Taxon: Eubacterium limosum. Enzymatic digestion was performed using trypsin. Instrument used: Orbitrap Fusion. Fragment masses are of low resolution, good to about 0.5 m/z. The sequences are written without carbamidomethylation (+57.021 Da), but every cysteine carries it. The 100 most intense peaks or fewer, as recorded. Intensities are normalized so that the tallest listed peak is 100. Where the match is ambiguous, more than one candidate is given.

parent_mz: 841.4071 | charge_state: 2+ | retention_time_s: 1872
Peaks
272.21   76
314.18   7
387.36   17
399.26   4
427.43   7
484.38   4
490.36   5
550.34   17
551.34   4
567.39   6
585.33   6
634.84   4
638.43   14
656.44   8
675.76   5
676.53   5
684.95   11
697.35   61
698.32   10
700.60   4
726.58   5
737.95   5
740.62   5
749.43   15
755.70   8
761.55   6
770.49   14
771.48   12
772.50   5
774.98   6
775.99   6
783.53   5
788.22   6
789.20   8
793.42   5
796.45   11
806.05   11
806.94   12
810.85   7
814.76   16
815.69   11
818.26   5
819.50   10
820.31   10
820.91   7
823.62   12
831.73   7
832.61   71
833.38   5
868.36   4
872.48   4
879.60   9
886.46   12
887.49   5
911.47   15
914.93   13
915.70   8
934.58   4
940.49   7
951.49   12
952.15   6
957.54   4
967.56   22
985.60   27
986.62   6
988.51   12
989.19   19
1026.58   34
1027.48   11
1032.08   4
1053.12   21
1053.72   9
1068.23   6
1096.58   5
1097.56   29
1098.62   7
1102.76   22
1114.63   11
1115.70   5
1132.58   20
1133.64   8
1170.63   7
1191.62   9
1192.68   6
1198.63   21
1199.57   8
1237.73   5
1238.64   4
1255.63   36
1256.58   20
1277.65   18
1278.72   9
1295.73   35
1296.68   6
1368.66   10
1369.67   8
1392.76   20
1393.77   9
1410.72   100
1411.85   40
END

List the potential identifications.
{"LAELGTADDVFYDPR": "very high, 99%"}

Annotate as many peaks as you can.
272.21,y2
387.36,y3
550.34,y4
697.35,y5
796.45,y6
911.47,y7
1026.58,y8
1097.56,y9
1198.63,y10
1255.63,y11
1368.66,y12
684.95,y12^2+
749.43,y13^2+
314.18,b3
427.43,b4
484.38,b5
585.33,b6
656.44,b7
886.46,b9
985.60,b10
1132.58,b11
1295.73,b12
1410.72,b13
567.39,b6-H2O
638.43,b7-H2O
967.56,b10-H2O
1114.63,b11-H2O
1277.65,b12-H2O
1392.76,b13-H2O
399.26,a4
957.54,a10
832.61,parent-H2O^2+
551.34,y4 isotope
698.32,y5 isotope
887.49,b9 isotope
986.62,b10 isotope
1027.48,y8 isotope
1098.62,y9 isotope
1115.70,b11-H2O isotope
1133.64,b11 isotope
1199.57,y10 isotope
1256.58,y11 isotope
1278.72,b12-H2O isotope
1296.68,b12 isotope
1369.67,y12 isotope
1393.77,b13-H2O isotope
1411.85,b13 isotope

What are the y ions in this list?
y2, y3, y4, y5, y6, y7, y8, y9, y10, y11, y12 and y13.

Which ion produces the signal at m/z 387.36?
The identity of the m/z 387.36 peak is y3: the last 3 residues (DPR), charge 1+.

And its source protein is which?
ABC transporter ATP-binding protein (B2M23_02595, A0AAC9W220), residues 233 to 247 (other genes whose proteins hold it: 1).

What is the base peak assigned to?
The annotation at m/z 1410.72 is b13, which stands for the first 13 residues (LAELGTADDVFYD), charge 1+.